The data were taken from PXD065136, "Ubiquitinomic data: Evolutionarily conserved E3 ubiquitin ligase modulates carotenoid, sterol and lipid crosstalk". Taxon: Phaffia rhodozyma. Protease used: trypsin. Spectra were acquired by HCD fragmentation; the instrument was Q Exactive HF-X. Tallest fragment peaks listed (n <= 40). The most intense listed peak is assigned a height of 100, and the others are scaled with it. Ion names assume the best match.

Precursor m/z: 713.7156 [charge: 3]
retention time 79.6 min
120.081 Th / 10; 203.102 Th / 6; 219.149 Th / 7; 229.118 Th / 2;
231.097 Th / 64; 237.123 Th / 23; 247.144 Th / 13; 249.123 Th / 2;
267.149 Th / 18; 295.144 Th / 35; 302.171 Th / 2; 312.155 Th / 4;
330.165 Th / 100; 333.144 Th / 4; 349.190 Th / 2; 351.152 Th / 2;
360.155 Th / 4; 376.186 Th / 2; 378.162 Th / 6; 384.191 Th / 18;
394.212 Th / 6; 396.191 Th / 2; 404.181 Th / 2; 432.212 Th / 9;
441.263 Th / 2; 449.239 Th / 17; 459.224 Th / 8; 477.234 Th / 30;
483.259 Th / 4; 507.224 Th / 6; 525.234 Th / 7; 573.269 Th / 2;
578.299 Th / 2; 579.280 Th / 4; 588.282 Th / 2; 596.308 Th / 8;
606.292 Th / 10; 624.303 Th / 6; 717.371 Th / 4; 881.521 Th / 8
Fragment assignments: nothing assigned
Candidate peptides: no confident match